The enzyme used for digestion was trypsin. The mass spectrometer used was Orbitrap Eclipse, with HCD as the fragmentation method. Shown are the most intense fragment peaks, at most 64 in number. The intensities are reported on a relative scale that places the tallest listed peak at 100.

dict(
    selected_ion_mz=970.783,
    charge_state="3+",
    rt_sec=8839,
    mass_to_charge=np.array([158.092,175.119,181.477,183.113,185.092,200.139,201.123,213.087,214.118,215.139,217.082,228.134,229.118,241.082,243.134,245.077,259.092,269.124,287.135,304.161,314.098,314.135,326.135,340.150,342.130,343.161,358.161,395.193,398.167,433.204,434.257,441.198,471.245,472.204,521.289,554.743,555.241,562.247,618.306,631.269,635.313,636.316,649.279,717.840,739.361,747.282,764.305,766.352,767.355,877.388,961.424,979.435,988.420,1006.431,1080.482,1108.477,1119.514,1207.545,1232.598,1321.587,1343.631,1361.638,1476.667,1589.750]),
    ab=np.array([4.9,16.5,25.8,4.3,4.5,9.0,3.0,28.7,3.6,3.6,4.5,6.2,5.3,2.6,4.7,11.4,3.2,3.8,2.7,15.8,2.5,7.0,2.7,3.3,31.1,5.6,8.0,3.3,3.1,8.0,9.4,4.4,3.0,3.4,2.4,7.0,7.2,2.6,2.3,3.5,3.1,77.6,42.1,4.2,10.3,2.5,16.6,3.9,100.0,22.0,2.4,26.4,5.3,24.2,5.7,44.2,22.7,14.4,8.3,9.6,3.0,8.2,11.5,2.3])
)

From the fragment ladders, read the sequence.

Precursor m/z = 970.783, charge = 3+, neutral mass = 2909.327 Da.

From a start of water plus a proton (19.018), the y ions read from the C-terminal end:
y1 175.119: +156.101 = R
y2 304.161: +129.042 = E
y3 433.204: +129.043 = E
y4 562.247: +129.043 = E
y5 649.279: +87.032 = S
y6 764.305: +115.026 = D
y7 877.388: +113.083 = L/I
y8 1006.431: +129.043 = E
y9 1119.514: +113.083 = L/I
y10 1232.598: +113.084 = L/I
y11 1361.638: +129.040 = E
y12 1476.667: +115.029 = D
y13 1589.750: +113.083 = L/I
Last y -> MH+ (whole peptide): 1320.58 = a gap of unknown composition

b series, N-terminal end first, starting from the mass of a proton (1.007):
b1 434.257: +433.250 = E with the terminal +304.21
b2 521.289: +87.032 = S
b3 636.316: +115.027 = D
b4 767.355: +131.039 = M
b6 979.435: +212.080 = a gap (could be D + P, in either order)
b7 1108.477: +129.042 = E
b8 1207.545: +99.068 = V
b9 1321.587: +114.042 = N

So far the sequence reads (+304.21)-ESDM{212.080}EVNLDELLELDSEEER, with masses in place of the unread parts. I and L are not distinguished.

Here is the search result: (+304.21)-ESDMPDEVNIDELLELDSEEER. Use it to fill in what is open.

Gap 212.080 -> PD (212.080)
Total: 2909.330 Da calculated, 2909.327 Da from the precursor.

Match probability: 99%
Fragment ions: 175.119 is y(1); 304.161 is y(2); 433.204 is y(3); 562.247 is y(4); 649.279 is y(5); 764.305 is y(6); 877.388 is y(7); 1006.431 is y(8); 1119.514 is y(9); 1232.598 is y(10); 1361.638 is y(11); 1476.667 is y(12); 1589.750 is y(13); 434.257 is b(1); 521.289 is b(2); 636.316 is b(3); 767.355 is b(4); 979.435 is b(6); 1108.477 is b(7); 1207.545 is b(8); 1321.587 is b(9); 158.092 is y(1)-NH3; 287.135 is y(2)-NH3; 631.269 is y(5)-H2O; 747.282 is y(6)-NH3; 988.420 is y(8)-H2O; 1343.631 is y(11)-H2O; 618.306 is b(3)-H2O; 961.424 is b(6)-H2O; 739.361 is a(4); 1080.482 is a(7); 185.092 is int. PD-CO; 200.139 is int. NI-CO; 201.123 is int. EV-CO; 213.087 is int. PD; 214.118 is int. VN; 215.139 is int. EL-CO; 217.082 is int. SE; 228.134 is int. NI; 229.118 is int. EV; 241.082 is int. EE-H2O; 243.134 is int. EL; 245.077 is int. DE; 259.092 is int. EE; 340.150 is int. IDE-H2O; 342.130 is int. PDE; 343.161 is int. EVN; 358.161 is int. IDE; 441.198 is int. PDEV; 471.245 is int. IDEL; 472.204 is int. NIDE; 555.241 is int. PDEVN